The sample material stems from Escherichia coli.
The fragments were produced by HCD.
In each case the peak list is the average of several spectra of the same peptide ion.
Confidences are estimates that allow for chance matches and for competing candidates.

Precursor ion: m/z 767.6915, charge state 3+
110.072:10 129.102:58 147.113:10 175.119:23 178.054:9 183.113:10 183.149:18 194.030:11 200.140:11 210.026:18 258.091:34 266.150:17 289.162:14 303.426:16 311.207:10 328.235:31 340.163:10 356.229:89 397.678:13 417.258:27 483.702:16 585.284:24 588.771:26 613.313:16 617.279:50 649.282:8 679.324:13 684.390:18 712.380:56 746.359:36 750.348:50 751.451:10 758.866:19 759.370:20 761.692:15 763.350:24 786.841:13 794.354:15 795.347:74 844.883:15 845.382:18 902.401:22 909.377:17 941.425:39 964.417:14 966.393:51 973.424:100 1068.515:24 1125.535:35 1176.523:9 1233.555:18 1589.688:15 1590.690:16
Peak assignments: y1 at 175.119 | y2 at 289.162 | y3 at 417.258 | y5 at 679.324 | y5 2+ at 340.163 | y6 at 794.354 | y6 2+ at 397.678 | y7 at 909.377 | y8 at 966.393 | y8 2+ at 483.702 | y10 at 1176.523 | y10 2+ at 588.771 | y11 at 1233.555 | y11 2+ at 617.279 | y15 at 1589.688 | y15 2+ at 795.347 | y16 2+ at 844.883 | y18 2+ at 973.424 | b2 at 200.140 | b4 at 356.229 | b6 at 613.313 | b7 at 712.380 | b11 at 1068.515 | b12 at 1125.535 | y7-CH4SO at 845.382 | y8-CH4SO at 902.401 | y11-CH4SO 2+ at 585.284 | y15-CH4SO 2+ at 763.350 | y15-NH3 2+ at 786.841 | y18-CH4SO 2+ at 941.425 | y18-H2O 2+ at 964.417 | b2-NH3 at 183.113 | a4 at 328.235 | a7 at 684.390 | prec-CH4SO 3+ at 746.359 | prec-H2O 3+ at 761.692 | internal-PC[+57.0215] at 258.091 | y15 isotope at 1590.690
Candidate sequences: {"KAGVPC[+57.0215]VPGSDGPLGDDM[+15.9949]DKNR": "99%"}
Mods: carbamidomethylation on C6 and oxidation on M18; Calculated monoisotopic mass: 2300.0525 Da; Protein match: Biotin carboxylase (accC, P24182); Species: Escherichia coli; Order taken from the database: K1-A2, G3-V4, P5-C6, P8-D11, P13-L14, M18-D19